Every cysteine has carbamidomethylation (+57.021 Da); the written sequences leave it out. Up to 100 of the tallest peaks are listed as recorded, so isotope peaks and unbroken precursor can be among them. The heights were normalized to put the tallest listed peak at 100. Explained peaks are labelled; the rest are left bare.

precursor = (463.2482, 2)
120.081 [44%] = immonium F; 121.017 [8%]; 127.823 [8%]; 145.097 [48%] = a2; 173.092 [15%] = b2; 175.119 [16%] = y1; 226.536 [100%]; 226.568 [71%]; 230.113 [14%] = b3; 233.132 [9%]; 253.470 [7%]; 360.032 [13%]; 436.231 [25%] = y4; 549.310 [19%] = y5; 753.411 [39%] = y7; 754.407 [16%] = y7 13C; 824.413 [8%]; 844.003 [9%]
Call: TAGFLGFGR
ID confidence: 65%
Not ruled out: TAGFIGFGR (prob. 30%)
Leucine and isoleucine cannot be told apart here.
Precursor neutral mass: 924.482 Da

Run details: Sample species: Fomitopsis pinicola. The protein sample was treated with trypsin for digestion. Tandem mass spectra were obtained on Orbitrap Exploris 480.